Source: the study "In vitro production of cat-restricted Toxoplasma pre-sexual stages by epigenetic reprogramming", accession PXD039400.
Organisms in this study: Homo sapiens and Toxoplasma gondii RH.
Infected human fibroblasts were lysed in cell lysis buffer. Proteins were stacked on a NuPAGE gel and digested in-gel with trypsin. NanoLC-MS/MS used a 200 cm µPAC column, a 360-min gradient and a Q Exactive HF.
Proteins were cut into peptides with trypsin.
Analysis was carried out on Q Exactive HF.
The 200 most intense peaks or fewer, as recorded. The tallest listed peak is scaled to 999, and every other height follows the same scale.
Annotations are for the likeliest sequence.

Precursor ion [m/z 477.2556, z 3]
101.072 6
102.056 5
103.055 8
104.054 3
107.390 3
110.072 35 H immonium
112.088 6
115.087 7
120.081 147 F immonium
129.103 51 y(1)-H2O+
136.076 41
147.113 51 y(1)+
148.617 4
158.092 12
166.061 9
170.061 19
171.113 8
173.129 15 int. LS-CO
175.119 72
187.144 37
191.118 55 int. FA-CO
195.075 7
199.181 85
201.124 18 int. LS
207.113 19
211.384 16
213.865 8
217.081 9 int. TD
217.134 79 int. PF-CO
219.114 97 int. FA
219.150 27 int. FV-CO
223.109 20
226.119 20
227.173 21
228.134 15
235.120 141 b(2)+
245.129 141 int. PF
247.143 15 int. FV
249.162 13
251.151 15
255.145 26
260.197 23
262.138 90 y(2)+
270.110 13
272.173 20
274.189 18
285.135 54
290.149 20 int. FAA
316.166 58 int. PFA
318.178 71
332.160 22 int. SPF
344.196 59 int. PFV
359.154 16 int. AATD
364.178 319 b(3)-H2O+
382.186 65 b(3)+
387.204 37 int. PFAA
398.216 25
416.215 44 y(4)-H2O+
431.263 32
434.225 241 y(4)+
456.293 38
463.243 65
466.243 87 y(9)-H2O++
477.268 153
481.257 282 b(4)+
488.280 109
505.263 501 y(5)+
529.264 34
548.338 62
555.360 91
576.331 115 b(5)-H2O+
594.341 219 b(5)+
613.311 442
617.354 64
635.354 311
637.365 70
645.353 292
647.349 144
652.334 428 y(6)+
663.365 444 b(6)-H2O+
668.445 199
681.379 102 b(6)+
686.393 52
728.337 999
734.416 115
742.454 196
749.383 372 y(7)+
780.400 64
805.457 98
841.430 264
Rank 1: HPFVLSPFAATDK (near certain)
Formula: C68H100N16O18 | Error: +3.4 ppm | Protein's organism: Toxoplasma gondii | Measured neutral mass: 1428.745 Da